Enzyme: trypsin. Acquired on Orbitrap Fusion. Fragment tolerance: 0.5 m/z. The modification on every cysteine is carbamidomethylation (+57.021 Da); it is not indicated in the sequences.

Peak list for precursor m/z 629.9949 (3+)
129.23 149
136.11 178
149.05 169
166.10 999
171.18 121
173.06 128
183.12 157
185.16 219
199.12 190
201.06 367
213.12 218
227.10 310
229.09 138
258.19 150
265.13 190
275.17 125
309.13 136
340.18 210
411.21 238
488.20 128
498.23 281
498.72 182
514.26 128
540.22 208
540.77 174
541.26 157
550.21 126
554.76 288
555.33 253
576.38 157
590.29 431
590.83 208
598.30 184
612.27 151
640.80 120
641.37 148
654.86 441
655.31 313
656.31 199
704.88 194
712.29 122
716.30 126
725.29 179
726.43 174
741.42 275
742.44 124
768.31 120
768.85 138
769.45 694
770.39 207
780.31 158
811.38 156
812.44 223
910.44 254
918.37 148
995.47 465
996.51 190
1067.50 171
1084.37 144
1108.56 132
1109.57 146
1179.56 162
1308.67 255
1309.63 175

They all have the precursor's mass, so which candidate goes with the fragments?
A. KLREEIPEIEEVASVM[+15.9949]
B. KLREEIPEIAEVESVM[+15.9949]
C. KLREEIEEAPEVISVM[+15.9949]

B, that is, KLREEIPEIAEVESVM[+15.9949].

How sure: confident
What each peak is: 166.10 [y1] | 769.45 [b6] | 995.47 [b8] | 654.86 [b11²⁺] | 590.29 [b10²⁺] | 554.76 [b9²⁺] | 498.23 [b8²⁺] | 741.42 [a6] | 1308.67 [b11] | 812.44 [b14²⁺] | 770.39 [b6 isotope] | 704.88 [b12²⁺] | 996.51 [b8 isotope] | 265.13 [y2] | 1309.63 [b11 isotope] | 1179.56 [b10] | 780.31 [y7] | 768.85 [b13²⁺] | 1108.56 [b9]